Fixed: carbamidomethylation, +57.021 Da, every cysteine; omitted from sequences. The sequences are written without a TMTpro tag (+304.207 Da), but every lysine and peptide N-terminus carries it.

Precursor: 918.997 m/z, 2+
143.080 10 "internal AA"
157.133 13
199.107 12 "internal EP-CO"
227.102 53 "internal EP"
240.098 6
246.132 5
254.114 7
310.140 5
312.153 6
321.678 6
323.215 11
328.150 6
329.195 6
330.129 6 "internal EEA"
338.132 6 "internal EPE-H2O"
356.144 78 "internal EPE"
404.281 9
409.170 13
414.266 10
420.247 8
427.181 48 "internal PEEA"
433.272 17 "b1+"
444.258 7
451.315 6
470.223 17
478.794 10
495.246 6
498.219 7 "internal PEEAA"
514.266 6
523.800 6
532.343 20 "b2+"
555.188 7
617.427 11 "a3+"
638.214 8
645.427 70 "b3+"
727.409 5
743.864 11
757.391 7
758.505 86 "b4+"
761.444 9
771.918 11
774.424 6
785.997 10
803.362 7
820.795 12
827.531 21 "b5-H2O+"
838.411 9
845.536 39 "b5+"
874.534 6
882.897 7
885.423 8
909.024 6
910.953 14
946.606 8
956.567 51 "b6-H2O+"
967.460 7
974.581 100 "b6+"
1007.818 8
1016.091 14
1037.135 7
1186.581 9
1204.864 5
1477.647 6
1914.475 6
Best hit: QVLLSEPEEAAALY
Certainty: likely
Observed mass: 1835.979 Da

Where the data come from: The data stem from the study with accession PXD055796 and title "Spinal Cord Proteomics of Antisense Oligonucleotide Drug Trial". The sample comes from Homo sapiens. Experimental condition: run type: fraction series; material: spinal cord tissue; extract: high-pH reversed-phase peptide fraction; fraction: 55. Digest: trypsin. Acquisition: HCD on Orbitrap Astral.